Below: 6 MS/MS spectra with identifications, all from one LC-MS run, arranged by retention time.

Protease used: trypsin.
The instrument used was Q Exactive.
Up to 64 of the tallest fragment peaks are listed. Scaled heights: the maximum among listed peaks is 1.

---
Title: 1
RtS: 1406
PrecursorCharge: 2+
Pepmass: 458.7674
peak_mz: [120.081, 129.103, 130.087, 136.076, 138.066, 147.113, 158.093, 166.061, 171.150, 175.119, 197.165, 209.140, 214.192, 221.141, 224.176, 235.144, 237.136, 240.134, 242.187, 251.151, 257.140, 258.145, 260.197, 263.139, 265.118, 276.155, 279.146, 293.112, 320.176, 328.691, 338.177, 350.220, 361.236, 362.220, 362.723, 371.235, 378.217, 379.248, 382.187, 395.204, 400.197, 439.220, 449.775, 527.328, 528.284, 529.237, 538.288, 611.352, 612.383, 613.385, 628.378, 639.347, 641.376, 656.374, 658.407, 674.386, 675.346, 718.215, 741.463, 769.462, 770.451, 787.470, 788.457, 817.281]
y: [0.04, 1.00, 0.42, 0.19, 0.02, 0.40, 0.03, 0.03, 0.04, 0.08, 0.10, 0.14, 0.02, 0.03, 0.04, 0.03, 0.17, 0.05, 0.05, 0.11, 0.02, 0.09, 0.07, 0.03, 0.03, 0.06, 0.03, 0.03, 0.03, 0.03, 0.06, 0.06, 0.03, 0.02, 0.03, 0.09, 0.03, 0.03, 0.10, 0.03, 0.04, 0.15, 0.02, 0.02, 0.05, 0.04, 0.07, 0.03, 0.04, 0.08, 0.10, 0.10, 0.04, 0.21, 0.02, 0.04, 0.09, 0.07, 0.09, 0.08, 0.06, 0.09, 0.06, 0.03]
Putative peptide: KIHVYEK
Confidence in the match: secure
Elemental formula: C43H69N11O11; Calculated monoisotopic mass: 915.5178 Da; Precursor mass error: +2.7 ppm; Neutral mass: 915.520 Da
What each peak is:
129.10,y(1)-H2O
130.09,y(1)-NH3
147.11,y(1)
136.08,imm Y
439.22,y(3)
258.15,y(2)-H2O
675.35,y(5)
613.39,a(5)
538.29,y(4)
338.18,y(5)++
276.16,y(2)
350.22,int. IHV
242.19,b(2)
400.20,int. HVY
641.38,b(5)
224.18,b(2)-H2O
379.25,b(3)
361.24,b(3)-H2O
362.22,b(3)-NH3
214.19,a(2)

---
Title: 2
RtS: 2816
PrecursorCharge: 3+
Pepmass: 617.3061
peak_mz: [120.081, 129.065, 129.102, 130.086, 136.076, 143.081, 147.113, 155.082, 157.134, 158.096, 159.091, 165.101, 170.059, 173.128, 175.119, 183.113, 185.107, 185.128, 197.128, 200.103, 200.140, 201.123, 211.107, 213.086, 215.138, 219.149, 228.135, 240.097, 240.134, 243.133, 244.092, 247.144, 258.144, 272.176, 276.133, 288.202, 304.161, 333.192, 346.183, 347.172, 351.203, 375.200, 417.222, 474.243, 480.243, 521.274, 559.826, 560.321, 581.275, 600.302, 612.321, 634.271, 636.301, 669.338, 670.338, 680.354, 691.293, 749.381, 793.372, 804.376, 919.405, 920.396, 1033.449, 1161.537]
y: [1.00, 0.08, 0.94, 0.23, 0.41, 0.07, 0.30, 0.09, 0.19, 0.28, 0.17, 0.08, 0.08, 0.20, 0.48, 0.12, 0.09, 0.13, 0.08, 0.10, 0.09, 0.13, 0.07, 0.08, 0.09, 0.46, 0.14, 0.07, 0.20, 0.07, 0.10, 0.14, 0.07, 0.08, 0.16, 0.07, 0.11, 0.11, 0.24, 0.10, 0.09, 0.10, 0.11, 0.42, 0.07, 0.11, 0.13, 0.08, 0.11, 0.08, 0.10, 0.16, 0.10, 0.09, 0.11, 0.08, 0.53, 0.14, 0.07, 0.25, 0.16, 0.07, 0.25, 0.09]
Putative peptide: VFQALEKNDLGC[Carbamidomethyl]GAGGGR picked at isotope +1
Confidence in the match: secure
Elemental formula: C77H125N25O26S; Calculated monoisotopic mass: 1847.8948 Da; Neutral mass: 1848.896 Da (M+1 peak)
What each peak is:
120.08,imm F
691.29,y(8)
175.12,y(1)
219.15,a(2)
474.24,y(6)
1033.45,y(11)
804.38,y(9)
346.18,y(4)
240.13,int. EK-H2O
157.13,int. AL-CO
919.41,y(10)
634.27,y(7)
276.13,int. FQ
247.14,b(2)
185.13,int. AL
417.22,y(5)
581.28,y(12)++
347.17,int. FQA
375.20,b(3)
200.10,int. QA
215.14,int. LE-CO
1161.54,y(12)
129.07,int. GA
258.14,int. EK
243.13,int. LE
793.37,y(16)-NH3++

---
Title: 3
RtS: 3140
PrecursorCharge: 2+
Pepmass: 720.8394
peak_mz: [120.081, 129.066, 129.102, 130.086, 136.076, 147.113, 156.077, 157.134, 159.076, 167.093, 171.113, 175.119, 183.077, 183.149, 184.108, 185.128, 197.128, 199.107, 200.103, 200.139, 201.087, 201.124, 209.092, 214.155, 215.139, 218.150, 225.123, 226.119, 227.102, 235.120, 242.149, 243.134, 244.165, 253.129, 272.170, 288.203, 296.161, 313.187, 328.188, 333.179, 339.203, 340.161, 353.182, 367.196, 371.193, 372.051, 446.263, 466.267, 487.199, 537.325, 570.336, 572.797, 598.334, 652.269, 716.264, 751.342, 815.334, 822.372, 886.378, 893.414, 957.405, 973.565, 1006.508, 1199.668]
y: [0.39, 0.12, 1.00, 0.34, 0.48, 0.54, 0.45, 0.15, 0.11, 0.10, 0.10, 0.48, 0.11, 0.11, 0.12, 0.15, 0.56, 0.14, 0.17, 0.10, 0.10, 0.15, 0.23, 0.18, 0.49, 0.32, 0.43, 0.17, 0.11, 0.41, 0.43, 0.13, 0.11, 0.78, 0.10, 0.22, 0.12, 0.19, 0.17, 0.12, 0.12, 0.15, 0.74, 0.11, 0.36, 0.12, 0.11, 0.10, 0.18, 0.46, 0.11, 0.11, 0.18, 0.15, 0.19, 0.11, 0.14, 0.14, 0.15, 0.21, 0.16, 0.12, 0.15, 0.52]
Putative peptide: ELQLAAVNDM[Oxidation]SPH
Confidence in the match: probable
Elemental formula: C60H97N17O22S; Calculated monoisotopic mass: 1439.6715 Da; Precursor mass error: -5.0 ppm; Neutral mass: 1439.664 Da
What each peak is:
253.13,y(2)
353.18,b(3)-H2O
215.14,a(2)
156.08,y(1)
225.12,b(2)-H2O
242.15,int. AAV
235.12,y(2)-H2O
371.19,b(3)
893.41,y(9)-CH4SO
716.26,y(6)
313.19,int. QLA
487.20,y(4)
957.41,y(9)
886.38,y(8)
652.27,y(6)-CH4SO
340.16,y(3)
822.37,y(8)-CH4SO
815.33,y(7)
243.13,b(2)
466.27,b(4)-H2O

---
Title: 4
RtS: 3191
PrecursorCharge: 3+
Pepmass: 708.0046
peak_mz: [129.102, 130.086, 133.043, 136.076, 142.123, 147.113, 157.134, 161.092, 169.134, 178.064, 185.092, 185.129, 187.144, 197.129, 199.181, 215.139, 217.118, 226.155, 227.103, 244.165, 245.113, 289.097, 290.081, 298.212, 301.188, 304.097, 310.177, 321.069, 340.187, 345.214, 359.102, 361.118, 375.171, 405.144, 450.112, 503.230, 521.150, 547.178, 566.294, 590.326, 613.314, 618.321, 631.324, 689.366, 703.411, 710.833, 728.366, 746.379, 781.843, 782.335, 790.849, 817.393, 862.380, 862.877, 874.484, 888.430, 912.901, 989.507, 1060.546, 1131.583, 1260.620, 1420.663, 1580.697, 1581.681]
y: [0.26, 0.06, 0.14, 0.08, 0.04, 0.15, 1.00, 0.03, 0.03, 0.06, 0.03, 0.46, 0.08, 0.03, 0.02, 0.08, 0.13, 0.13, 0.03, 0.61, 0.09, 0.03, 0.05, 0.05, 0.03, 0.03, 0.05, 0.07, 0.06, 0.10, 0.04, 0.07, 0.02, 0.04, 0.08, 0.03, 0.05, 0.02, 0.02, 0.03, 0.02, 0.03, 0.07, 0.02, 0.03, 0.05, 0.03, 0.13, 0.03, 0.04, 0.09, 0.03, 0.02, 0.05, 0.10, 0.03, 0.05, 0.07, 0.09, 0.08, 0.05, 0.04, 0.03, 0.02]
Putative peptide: AILTE[Methyl]C[Carbamidomethyl]C[Carbamidomethyl]EAADKGAC[Carbamidomethyl]LTPK
Confidence in the match: probable
Elemental formula: C87H148N24O31S3; Calculated monoisotopic mass: 2120.9904 Da; Precursor mass error: +0.7 ppm; Neutral mass: 2120.992 Da
What each peak is:
157.13,a(2)
244.17,y(2)
185.13,b(2)
129.10,y(1)-H2O
147.11,y(1)
133.04,imm C(cam)
217.12,int. TE[Methyl]-CO
746.38,y(7)
226.16,y(2)-H2O
874.48,y(8)
345.21,y(3)
245.11,int. TE[Methyl]
790.85,y(14)++
1060.55,y(10)
215.14,int. LT
1131.58,y(11)
187.14,int. LT-CO
450.11,int. C[Carbamidomethyl]C[Carbamidomethyl]E
321.07,int. C[Carbamidomethyl]C[Carbamidomethyl]
361.12,int. C[Carbamidomethyl]EA
989.51,y(9)
130.09,y(1)-NH3
1260.62,y(12)
521.15,int. C[Carbamidomethyl]C[Carbamidomethyl]EA
290.08,int. C[Carbamidomethyl]E
298.21,b(3)
912.90,y(16)++
710.83,y(13)++
1420.66,y(13)
782.34,y(14)-NH3++
405.14,int. TE[Methyl]C[Carbamidomethyl]
618.32,y(5)
1580.70,y(14)
304.10,int. E[Methyl]C[Carbamidomethyl]
227.10,int. TE[Methyl]-H2O
197.13,int. LT-H2O
781.84,y(14)-H2O++
289.10,int. GAC[Carbamidomethyl]
862.38,b(7)
375.17,int. C[Carbamidomethyl]LT
689.37,y(6)
566.29,y(11)++

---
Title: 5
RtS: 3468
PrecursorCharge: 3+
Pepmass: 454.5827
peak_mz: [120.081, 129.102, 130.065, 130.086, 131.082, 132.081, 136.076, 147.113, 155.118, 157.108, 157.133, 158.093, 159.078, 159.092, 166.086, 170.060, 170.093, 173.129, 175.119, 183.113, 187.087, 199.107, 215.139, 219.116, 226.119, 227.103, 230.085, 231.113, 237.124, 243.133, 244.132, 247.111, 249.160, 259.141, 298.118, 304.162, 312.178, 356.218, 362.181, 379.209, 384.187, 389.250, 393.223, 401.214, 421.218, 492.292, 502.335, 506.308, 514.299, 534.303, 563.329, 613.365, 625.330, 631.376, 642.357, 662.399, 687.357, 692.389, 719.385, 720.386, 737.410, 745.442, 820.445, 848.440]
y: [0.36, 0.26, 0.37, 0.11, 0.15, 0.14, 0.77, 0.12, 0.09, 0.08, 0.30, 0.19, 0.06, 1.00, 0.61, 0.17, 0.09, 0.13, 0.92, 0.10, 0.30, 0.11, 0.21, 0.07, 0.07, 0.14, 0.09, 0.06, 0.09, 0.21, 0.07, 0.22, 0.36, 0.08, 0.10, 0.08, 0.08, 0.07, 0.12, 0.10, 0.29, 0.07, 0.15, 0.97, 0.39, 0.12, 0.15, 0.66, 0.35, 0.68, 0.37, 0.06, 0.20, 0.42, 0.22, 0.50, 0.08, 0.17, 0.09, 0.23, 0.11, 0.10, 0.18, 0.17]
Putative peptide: RTYIWQIPER
Confidence in the match: secure
Elemental formula: C63H96N18O16; Calculated monoisotopic mass: 1360.7252 Da; Precursor mass error: +0.8 ppm; Neutral mass: 1360.726 Da
What each peak is:
159.09,imm W
401.21,y(3)
175.12,y(1)
136.08,imm Y
534.30,b(4)
506.31,a(4)
421.22,b(3)
514.30,y(4)
384.19,y(3)-NH3
720.39,b(5)
642.36,y(5)
625.33,y(5)-NH3
158.09,y(1)-NH3
820.45,a(6)
692.39,a(5)
848.44,b(6)
393.22,a(3)
227.10,int. PE
199.11,int. PE-CO
304.16,y(2)
157.11,y(1)-H2O
259.14,b(4)-NH3++

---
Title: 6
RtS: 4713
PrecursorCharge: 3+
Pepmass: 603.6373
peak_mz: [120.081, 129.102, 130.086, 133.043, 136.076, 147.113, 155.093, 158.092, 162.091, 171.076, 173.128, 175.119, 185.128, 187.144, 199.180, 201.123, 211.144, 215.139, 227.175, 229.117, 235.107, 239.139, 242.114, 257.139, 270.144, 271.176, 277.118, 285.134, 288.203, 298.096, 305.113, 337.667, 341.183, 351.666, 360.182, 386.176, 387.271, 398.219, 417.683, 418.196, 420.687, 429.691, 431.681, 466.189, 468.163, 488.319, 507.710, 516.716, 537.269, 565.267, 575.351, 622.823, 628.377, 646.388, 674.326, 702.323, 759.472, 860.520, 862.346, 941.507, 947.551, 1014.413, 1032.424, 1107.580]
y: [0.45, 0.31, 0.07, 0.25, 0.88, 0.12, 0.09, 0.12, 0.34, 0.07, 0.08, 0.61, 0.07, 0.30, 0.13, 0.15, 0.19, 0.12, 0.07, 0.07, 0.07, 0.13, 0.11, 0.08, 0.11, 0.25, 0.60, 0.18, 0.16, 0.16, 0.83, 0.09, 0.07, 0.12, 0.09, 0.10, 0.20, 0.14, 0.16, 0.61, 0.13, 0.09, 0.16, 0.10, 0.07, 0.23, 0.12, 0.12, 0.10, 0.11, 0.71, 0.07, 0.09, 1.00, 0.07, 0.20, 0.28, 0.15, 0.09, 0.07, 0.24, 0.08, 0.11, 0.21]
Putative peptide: [Delta:H(2)C(2)]-YDLFHC[Carbamidomethyl]STLASTVLR
Confidence in the match: probable
Calculated monoisotopic mass: 1807.8927 Da; Precursor mass error: -1.5 ppm; Neutral mass: 1807.890 Da
What each peak is:
646.39,y(6)
136.08,imm Y
305.11,b(2)
575.35,y(5)
418.20,b(3)
175.12,y(1)
277.12,a(2)
120.08,imm F
162.09,a(1)
187.14,int. TL-CO
759.47,y(7)
133.04,imm C(cam)
271.18,y(2)-NH3
947.55,y(9)
488.32,y(4)
1107.58,y(10)
702.32,b(5)
387.27,y(3)
285.13,int. FH
288.20,y(2)
431.68,b(6)++
298.10,int. HC[Carbamidomethyl]
860.52,y(8)
201.12,int. TV
398.22,int. LFH
158.09,y(1)-NH3
215.14,int. TL
351.67,b(5)++
516.72,b(8)-H2O++
1032.42,b(8)-H2O
565.27,b(4)
537.27,a(4)
466.19,b(7)-H2O++
628.38,y(6)-H2O
257.14,int. FH-CO
173.13,int. TV-CO
674.33,a(5)
229.12,int. DL
622.82,y(11)++
185.13,int. LA